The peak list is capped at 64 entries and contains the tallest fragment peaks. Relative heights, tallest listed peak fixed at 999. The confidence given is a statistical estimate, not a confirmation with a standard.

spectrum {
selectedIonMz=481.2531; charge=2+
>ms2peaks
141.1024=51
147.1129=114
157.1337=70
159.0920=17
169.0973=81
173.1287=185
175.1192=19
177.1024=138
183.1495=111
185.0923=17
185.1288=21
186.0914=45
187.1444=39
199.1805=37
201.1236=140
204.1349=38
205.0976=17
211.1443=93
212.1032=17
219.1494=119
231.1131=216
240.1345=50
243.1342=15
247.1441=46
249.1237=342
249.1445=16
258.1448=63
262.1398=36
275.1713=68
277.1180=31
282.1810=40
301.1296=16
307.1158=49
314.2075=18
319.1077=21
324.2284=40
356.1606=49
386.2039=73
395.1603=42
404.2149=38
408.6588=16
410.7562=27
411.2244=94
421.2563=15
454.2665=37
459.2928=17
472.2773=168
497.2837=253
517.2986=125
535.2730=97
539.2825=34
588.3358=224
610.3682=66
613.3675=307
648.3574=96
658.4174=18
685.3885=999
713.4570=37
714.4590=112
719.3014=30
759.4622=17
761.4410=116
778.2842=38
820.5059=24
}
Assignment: EFPALEQK (very strong)
Modified residues: none
Chemical formula: C44H68N10O14
Intensity explained: 41%
Bond coverage: 6 of 7
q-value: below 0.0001
From protein: NAC-alpha domain-containing protein 1 (Nacad, Q5SWP3)
Location: 1257-1264
Precursor neutral mass: 960.492 Da
Order not shown by the fragments: E1-F2
Interpreted peaks:
147.1129 → y_1
275.1713 → y_2
404.2149 → y_3
517.2986 → y_4
588.3358 → y_5
685.3885 → y_6
277.1180 → b_2
258.1448 → y_2-17
386.2039 → y_3-18
356.1606 → b_3-18
249.1237 → a_2
282.1810 → internal PAL
411.2244 → internal PALE
539.2825 → internal PALEQ

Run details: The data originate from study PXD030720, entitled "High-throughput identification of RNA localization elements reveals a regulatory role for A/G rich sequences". The sample comes from Mus musculus. Recorded for this sample: material: RNA pull-down eluate from differentiated neuronal cell lysate; extract: desthiobiotinylated RNA affinity purification. Protein digestion was performed with trypsin. The mass spectrometer used for acquisition was Q Exactive HF. Fragments with a clear isotope pattern were recalculated as singly charged ions.